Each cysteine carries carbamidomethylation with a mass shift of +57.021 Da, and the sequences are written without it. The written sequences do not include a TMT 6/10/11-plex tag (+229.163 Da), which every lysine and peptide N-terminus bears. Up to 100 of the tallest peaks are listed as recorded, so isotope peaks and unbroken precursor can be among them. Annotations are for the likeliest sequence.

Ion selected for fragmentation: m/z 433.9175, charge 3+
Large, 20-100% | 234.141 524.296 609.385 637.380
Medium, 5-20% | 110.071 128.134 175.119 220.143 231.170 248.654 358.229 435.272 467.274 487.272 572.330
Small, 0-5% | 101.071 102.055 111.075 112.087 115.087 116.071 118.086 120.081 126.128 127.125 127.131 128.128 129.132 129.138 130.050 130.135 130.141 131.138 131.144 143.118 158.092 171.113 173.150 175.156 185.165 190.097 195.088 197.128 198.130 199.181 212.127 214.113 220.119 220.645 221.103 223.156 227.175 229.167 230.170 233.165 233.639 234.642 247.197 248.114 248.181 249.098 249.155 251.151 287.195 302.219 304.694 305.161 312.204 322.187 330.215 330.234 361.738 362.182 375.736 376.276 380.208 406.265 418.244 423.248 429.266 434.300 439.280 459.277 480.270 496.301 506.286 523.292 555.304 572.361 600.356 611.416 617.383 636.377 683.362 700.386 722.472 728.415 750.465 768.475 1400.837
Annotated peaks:
175.119	y1
322.187	y2
572.330	y4
700.386	y5
358.229	b1
487.272	b2
600.356	b3
728.415	b4
158.092	y1-NH3
305.161	y2-NH3
418.244	y3-NH3
555.304	y4-NH3
683.362	y5-NH3
330.234	a1
459.277	a2
572.361	a3
101.071	immonium Q
102.055	immonium E
110.071	immonium H
112.087	immonium R-NH3
120.081	immonium F
230.170	whole tag
126.128	reporter ion
127.125	reporter ion
127.131	reporter ion
128.128	reporter ion
128.134	reporter ion
129.132	reporter ion
129.138	reporter ion
130.135	reporter ion
130.141	reporter ion
131.138	reporter ion
131.144	reporter ion
111.075	immonium H isotope
Best hit: QEIQHLFR [99%]
Modified residues: only the fixed ones
Calculated mass: 1298.7298 Da
Error: +0.7 ppm
Cleavages seen: 6 of 7
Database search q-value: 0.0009
Measured neutral mass: 1298.731 Da

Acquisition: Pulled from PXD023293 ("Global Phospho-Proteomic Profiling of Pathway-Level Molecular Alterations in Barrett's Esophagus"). Sample organism: Homo sapiens. Conditions of this sample: material: esophageal biopsy; multiplexed: Barrett's esophagus, paired adjacent normal and non-Barrett's control biopsies. Peptides were generated by digestion with trypsin. Instrument used: Q Exactive HF-X. Peaks come from MaxQuant's processed lists, in which most multiply charged fragments are given as 1+.